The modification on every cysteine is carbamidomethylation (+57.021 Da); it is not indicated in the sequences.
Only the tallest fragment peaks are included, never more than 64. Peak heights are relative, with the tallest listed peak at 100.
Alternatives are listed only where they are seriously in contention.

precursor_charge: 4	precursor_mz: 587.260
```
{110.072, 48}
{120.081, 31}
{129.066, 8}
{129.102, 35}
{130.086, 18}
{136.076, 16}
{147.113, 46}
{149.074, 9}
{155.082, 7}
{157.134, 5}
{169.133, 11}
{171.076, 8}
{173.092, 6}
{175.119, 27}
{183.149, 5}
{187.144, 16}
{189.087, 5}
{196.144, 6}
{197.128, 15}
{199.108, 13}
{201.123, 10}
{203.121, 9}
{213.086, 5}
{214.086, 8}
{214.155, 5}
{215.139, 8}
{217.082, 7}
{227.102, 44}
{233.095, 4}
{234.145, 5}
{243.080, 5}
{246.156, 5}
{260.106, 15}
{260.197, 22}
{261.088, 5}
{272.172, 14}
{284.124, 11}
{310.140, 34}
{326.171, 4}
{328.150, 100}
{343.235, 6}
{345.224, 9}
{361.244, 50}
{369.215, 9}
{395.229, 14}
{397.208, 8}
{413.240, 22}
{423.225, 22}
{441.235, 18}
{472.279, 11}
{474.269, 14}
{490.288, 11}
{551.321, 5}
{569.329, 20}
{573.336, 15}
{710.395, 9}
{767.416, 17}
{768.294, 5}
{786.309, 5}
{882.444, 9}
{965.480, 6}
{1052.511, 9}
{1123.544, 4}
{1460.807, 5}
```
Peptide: TDEMHTALMEASM(+15.99)DGHVEVAR 50%; TDEMHTALM(+15.99)EASMDGHVEVAR 50%
The peaks do not settle the modification site.
Precursor neutral mass: 2345.011 Da
Labelled peaks (best match): 110.07 Imm-H; 175.12 y1; 189.09 a2; 217.08 b2; 246.16 y2; 345.22 y3; 474.27 y4; 573.34 y5; 710.40 y6; 767.42 y7; 768.29 b7-H2O; 786.31 b7; 882.44 y8; 965.48 y9-CH4SO; 1052.51 y10-CH4SO; 1123.54 y11-CH4SO

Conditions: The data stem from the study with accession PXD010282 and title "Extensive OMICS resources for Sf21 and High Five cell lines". Species in the dataset: Spodoptera frugiperda and Trichoplusia ni. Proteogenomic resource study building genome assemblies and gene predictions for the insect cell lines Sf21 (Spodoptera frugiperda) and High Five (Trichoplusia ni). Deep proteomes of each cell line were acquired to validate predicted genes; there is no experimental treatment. Sample details: strain: Sf21; material: cells; extract: tryptic peptides, high pH reversed-phase prefractionated; method: MaxQuant Andromeda peak list, HCD FTMS. Digestion: trypsin. The software merged each recognised isotope cluster into one peak at charge 1.